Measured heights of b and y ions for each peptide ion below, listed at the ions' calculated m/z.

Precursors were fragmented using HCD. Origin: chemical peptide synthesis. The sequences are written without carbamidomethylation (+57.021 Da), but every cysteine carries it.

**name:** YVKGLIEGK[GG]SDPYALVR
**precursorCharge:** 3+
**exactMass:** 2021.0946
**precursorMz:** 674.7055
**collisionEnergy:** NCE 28
│ Mass │ relative abundance │ assignment │
│ 175.119 │ 100 │ y1 │
│ 263.139 │ 100 │ b2 │
│ 274.187 │ 50 │ y2 │
│ 359.716 │ 300 │ y6^2 │
│ 387.271 │ 40 │ y3 │
│ 391.234 │ 20 │ b3 │
│ 417.229 │ 20 │ y7^2 │
│ 448.255 │ 30 │ b4 │
│ 458.309 │ 120 │ y4 │
│ 551.816 │ 70 │ b9^2 │
│ 561.340 │ 80 │ b5 │
│ 581.814 │ 60 │ y9^2 │
│ 595.332 │ 40 │ b10^2 │
│ 610.325 │ 50 │ y10^2 │
│ 621.372 │ 110 │ y5 │
│ 652.846 │ 190 │ b11^2 │
│ 674.424 │ 140 │ b6 │
│ 674.846 │ 120 │ y11^2 │
│ 701.372 │ 20 │ b12^2 │
│ 718.425 │ 999 │ y6 │
│ 731.388 │ 50 │ y12^2 │
│ 787.930 │ 20 │ y13^2 │
│ 803.466 │ 100 │ b7 │
│ 816.441 │ 80 │ y14^2 │
│ 833.452 │ 240 │ y7 │
│ 860.488 │ 40 │ b8 │
│ 880.489 │ 320 │ y15^2 │
│ 920.484 │ 480 │ y8 │
│ 1219.643 │ 40 │ y10 │
│ 1304.684 │ 90 │ b11 │

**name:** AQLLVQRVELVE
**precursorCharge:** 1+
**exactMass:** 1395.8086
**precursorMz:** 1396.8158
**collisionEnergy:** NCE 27
│ Mass │ relative abundance │ assignment │
│ 313.187 │ 100 │ b3 │
│ 426.271 │ 90 │ b4 │
│ 525.340 │ 110 │ b5 │
│ 653.398 │ 50 │ b6 │
│ 744.425 │ 90 │ y6 │
│ 809.499 │ 150 │ b7 │
│ 908.568 │ 80 │ b8 │
│ 1037.610 │ 509 │ b9 │
│ 1150.694 │ 150 │ b10 │
│ 1249.763 │ 999 │ b11 │

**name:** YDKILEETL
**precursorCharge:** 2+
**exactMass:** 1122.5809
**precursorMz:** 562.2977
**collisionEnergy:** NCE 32
│ Mass │ relative abundance │ assignment │
│ 132.102 │ 899 │ y1 │
│ 233.150 │ 999 │ y2 │
│ 279.098 │ 160 │ b2 │
│ 362.192 │ 40 │ y3 │
│ 381.705 │ 40 │ b6^2 │
│ 407.193 │ 280 │ b3 │
│ 446.227 │ 60 │ b7^2 │
│ 491.235 │ 30 │ y4 │
│ 496.750 │ 50 │ b8^2 │
│ 520.277 │ 569 │ b4 │
│ 604.319 │ 70 │ y5 │
│ 633.361 │ 320 │ b5 │
│ 717.403 │ 70 │ y6 │
│ 762.403 │ 330 │ b6 │
│ 845.498 │ 170 │ y7 │
│ 891.446 │ 350 │ b7 │
│ 960.525 │ 100 │ y8 │
│ 992.494 │ 140 │ b8 │

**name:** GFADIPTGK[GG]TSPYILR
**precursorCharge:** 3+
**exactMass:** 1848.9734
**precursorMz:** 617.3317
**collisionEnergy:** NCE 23
│ Mass │ relative abundance │ assignment │
│ 205.097 │ 130 │ b2 │
│ 276.134 │ 50 │ b3 │
│ 288.203 │ 10 │ y2 │
│ 331.205 │ 60 │ y5^2 │
│ 374.721 │ 20 │ y6^2 │
│ 391.161 │ 100 │ b4 │
│ 504.245 │ 140 │ b5 │
│ 564.350 │ 10 │ y4 │
│ 574.825 │ 20 │ y9^2 │
│ 595.296 │ 10 │ b11^2 │
│ 625.349 │ 20 │ y10^2 │
│ 661.403 │ 170 │ y5 │
│ 673.875 │ 999 │ y11^2 │
│ 730.417 │ 130 │ y12^2 │
│ 748.435 │ 50 │ y6 │
│ 787.930 │ 170 │ y13^2 │
│ 823.449 │ 480 │ y14^2 │
│ 849.483 │ 40 │ y7 │
│ 1189.585 │ 10 │ b11 │
│ 1346.743 │ 10 │ y11 │

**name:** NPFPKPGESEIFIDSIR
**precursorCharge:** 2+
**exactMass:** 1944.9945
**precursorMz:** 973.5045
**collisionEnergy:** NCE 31
│ Mass │ relative abundance │ assignment │
│ 175.119 │ 70 │ y1 │
│ 212.103 │ 140 │ b2 │
│ 359.171 │ 310 │ b3 │
│ 375.235 │ 250 │ y3 │
│ 456.224 │ 20 │ b4 │
│ 490.262 │ 40 │ y4 │
│ 584.319 │ 10 │ b5 │
│ 603.346 │ 30 │ y5 │
│ 681.849 │ 280 │ y12^2 │
│ 745.896 │ 80 │ y13^2 │
│ 750.414 │ 70 │ y6 │
│ 794.422 │ 270 │ y14^2 │
│ 863.499 │ 50 │ y7 │
│ 867.957 │ 180 │ y15^2 │
│ 916.483 │ 120 │ y16^2 │
│ 992.541 │ 30 │ y8 │
│ 1079.573 │ 80 │ y9 │
│ 1196.595 │ 10 │ b11 │
│ 1208.616 │ 10 │ y10 │
│ 1265.637 │ 90 │ y11 │
│ 1362.690 │ 999 │ y12 │
│ 1490.785 │ 80 │ y13 │
│ 1571.774 │ 30 │ b14 │
│ 1587.838 │ 519 │ y14 │
│ 1734.906 │ 50 │ y15 │